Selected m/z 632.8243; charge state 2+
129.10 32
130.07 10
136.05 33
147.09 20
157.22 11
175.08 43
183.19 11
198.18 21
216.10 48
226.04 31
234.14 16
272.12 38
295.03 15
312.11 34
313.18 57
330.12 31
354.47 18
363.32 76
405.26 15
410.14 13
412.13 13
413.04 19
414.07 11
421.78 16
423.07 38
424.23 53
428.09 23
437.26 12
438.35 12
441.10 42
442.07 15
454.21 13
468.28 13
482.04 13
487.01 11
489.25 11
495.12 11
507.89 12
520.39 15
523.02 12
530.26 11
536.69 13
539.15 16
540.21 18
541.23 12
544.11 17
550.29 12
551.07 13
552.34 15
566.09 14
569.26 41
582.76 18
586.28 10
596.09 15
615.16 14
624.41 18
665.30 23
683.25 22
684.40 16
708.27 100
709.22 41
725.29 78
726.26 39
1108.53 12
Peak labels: y(1) +R 175.08, y(2) +P 272.12, y(3) +R 428.09, y(6) +PAE 725.29, y(6)++ 363.32, y(9)++ +SQV 520.39, b(2) +(-17.03)-QN 226.04, b(3) +S 313.18, b(4) +Q 441.10, b(5) +V 540.21, b(7) +PA 708.27, y(3)-H2O 410.14, b(3)-H2O 295.03, b(4)-H2O 423.07, a(2) 198.18, a(4) or y(7)++ 413.04, b(4) isotope 442.07, b(7) isotope 709.22, y(6) isotope 726.26
Assignment: (-17.03)-QNSQVPAERPR
Confidence: 0.99
PTMs: ammonia loss on the N-terminus
Formula: C52H85N19O18
Theoretical neutral mass: 1263.6320 Da
Explained intensity: 47%
Cleavages seen: 8 of 10
Source protein: Small ribosomal subunit protein mS29 (Dap3, Q9ER88)
Residues: 29-39
Species: Mus musculus
Stretches of unproven order: Q1-N2, P6-A7

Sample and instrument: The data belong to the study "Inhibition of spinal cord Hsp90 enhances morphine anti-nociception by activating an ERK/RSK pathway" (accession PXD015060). This sample is of Mus musculus origin. Experimental condition: material: spinal cord lysate; extract: SDS-PAGE gel slice, in-gel trypsin digest. MS used: Orbitrap Fusion Lumos. MS2 resolution: low (0.5 m/z tolerance).